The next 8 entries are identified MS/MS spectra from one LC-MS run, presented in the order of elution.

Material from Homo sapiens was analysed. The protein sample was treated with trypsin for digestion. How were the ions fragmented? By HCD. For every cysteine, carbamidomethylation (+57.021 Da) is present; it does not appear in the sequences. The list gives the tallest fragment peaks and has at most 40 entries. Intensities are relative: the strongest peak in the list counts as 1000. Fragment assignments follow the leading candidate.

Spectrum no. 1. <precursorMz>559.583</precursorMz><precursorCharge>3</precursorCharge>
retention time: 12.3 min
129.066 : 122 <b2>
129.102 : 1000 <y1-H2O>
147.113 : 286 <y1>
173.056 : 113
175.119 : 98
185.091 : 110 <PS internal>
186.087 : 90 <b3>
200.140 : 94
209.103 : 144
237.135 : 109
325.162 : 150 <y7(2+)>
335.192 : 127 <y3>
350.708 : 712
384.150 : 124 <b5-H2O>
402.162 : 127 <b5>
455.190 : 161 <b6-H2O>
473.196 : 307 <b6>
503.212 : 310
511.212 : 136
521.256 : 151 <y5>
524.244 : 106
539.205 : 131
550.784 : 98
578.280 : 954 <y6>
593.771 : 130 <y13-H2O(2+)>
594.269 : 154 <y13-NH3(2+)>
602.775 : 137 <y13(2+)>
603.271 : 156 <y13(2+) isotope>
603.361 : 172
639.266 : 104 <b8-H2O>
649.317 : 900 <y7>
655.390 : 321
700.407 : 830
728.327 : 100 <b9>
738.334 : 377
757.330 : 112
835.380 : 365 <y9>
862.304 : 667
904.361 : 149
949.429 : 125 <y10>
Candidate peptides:
1. AGGTDAPSANGEAGGESTK 0.99
Chemical formula: C65H105N21O31
From protein: DnaJ homolog subfamily B member 12 (DNAJB12, Q9NXW2)
Order not fixed by the main ion series: A1-G2, T4-D5, P7-A9, G11-E12, G15-E16, S17-T18

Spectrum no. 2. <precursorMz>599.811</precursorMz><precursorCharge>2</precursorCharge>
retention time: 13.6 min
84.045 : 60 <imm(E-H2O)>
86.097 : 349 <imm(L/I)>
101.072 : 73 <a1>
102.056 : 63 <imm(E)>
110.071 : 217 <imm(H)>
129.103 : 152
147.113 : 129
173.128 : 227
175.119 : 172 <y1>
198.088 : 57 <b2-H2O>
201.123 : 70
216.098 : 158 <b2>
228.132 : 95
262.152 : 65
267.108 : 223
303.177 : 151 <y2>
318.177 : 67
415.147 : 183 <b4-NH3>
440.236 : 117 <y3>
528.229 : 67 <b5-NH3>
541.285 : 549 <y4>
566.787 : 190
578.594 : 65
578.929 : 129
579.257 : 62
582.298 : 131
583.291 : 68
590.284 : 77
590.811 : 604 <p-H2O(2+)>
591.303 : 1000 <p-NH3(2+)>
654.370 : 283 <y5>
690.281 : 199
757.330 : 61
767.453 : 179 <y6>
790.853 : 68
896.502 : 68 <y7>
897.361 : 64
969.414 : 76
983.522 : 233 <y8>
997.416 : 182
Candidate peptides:
1. QSSELITHQR 0.99
Chemical formula: C49H83N17O18
From protein: Zinc finger protein 397 (ZNF397, Q8NF99)
Order not fixed by the main ion series: Q1-S2

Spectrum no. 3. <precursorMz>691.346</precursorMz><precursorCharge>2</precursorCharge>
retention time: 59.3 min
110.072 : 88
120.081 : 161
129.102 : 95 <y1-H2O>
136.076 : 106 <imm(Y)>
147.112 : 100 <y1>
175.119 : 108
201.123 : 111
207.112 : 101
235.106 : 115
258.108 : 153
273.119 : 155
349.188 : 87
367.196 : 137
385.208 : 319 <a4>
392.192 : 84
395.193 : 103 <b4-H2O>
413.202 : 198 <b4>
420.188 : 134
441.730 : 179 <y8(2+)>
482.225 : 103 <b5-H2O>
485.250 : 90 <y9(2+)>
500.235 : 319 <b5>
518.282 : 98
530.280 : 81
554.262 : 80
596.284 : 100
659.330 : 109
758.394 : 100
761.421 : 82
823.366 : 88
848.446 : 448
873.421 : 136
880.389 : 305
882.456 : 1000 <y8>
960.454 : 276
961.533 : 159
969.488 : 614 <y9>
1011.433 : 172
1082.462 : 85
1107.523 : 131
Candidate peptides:
1. [-17.0265]-QSTISPSTSYSLK 0.90
Chemical formula: C60H96N14O23
From protein: MAX gene-associated protein (MGA, Q8IWI9)
Order not fixed by the main ion series: Q1-I4, P6-L12

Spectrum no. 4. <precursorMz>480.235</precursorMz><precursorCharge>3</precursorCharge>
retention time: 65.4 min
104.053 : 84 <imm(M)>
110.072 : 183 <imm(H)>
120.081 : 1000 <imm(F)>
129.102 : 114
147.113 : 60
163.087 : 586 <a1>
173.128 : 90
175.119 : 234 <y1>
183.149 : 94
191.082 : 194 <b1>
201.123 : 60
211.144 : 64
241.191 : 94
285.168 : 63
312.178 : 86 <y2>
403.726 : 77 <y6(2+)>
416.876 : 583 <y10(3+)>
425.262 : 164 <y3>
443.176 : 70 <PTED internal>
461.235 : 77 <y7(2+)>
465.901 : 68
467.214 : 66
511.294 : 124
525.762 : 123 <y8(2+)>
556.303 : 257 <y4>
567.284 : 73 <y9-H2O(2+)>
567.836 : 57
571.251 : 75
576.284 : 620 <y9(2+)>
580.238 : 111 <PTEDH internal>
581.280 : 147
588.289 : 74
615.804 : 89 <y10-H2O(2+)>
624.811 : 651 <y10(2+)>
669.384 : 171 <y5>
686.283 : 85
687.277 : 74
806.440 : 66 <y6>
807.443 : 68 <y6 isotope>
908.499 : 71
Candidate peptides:
1. [+43.0058]-FPTEDHLMIHR 0.99
Chemical formula: C63H95N19O18S
From protein: Cyclic AMP-responsive element-binding protein 5 (CREB5, Q02930)
Order not fixed by the main ion series: none

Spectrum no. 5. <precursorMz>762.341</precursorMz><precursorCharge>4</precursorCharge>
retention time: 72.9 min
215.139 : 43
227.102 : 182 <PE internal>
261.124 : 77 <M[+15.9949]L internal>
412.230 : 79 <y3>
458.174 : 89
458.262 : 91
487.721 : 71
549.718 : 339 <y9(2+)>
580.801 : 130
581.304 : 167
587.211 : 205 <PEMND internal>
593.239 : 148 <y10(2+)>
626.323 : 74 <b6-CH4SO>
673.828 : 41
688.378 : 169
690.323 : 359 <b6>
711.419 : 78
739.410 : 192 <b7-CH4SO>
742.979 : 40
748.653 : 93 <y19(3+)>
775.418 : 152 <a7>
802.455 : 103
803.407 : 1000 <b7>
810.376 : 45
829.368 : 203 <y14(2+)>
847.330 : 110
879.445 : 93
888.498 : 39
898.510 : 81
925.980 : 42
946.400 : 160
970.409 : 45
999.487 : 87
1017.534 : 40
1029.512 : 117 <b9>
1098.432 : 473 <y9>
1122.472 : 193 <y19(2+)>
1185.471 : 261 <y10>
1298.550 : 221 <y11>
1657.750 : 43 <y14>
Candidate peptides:
1. RM[+15.9949]LESGLPEMNDPYVLSPEDDDDHQK 0.90
Chemical formula: C127H196N34O49S2
From protein: Zinc finger protein 384 (ZNF384, Q8TF68)
Order not fixed by the main ion series: R1-G6, P8-E9, M10-D12, P13-V15, P18-D23, H24-K26

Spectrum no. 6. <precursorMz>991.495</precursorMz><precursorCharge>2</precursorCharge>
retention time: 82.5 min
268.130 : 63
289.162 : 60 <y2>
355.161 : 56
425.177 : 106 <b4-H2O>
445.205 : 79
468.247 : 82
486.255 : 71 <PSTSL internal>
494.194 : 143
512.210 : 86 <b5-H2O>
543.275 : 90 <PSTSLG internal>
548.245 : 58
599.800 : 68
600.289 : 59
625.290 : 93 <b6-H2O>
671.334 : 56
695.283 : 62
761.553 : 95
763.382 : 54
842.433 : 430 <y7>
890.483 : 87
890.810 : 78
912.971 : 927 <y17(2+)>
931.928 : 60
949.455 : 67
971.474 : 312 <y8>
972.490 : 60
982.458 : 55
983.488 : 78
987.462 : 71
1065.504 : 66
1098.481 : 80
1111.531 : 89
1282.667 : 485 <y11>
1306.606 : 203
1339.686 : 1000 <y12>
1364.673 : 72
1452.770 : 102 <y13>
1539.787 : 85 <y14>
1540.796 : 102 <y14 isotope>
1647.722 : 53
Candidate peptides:
1. [+43.0058]-NPSTSLGPTLEPEEVVNR 0.90
Chemical formula: C83H136N24O32
From protein: Estradiol 17-beta-dehydrogenase 11 (HSD17B11, Q8NBQ5)
Order not fixed by the main ion series: P2-T4, P8-L10, P12-V16, N17-R18

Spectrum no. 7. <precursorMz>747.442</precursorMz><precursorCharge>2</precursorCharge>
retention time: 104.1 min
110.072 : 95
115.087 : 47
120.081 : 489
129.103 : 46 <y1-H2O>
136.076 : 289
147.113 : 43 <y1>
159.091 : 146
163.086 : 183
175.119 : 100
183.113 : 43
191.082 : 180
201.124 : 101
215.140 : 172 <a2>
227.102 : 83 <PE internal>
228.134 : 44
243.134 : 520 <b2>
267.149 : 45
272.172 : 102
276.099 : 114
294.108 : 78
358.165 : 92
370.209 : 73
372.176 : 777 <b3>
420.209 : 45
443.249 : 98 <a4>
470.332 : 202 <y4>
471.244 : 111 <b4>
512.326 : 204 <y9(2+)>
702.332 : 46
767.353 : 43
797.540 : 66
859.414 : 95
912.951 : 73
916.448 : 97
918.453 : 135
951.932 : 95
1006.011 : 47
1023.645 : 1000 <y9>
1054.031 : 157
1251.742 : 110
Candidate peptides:
1. IEEVPELTLPIIK 0.99
Chemical formula: C70H120N14O21
From protein: PR domain zinc finger protein 10 (PRDM10, Q9NQV6)
Order not fixed by the main ion series: I1-E2, P5-L9, P10-I12

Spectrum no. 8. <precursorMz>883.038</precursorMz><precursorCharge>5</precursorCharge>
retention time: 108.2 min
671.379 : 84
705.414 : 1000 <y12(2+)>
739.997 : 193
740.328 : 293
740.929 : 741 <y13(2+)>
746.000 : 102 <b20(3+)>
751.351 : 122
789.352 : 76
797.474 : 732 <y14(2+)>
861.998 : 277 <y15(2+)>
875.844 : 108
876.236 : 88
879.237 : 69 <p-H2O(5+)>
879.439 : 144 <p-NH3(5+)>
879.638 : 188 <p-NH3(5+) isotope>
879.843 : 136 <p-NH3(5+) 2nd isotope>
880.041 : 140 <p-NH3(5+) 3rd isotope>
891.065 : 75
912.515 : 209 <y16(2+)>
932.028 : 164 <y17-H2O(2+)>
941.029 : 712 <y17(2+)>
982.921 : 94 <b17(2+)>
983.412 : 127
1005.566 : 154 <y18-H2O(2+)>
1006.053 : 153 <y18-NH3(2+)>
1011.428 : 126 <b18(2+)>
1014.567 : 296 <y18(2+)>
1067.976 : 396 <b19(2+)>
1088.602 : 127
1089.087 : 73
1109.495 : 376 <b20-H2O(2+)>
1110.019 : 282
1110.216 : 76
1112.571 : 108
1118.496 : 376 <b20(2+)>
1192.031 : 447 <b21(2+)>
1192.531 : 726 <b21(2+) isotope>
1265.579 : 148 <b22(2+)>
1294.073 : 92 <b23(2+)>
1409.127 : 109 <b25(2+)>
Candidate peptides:
1. YRAPQGCSGVDECARQEGLTFFGTELAPVRQQELASLLR with an M+1 precursor 0.90
Chemical formula: C189H301N57O61S2
From protein: Pre-B-cell leukemia transcription factor-interacting protein 1 (PBXIP1, Q96AQ6)
Order not fixed by the main ion series: Y1-E17, P28-R39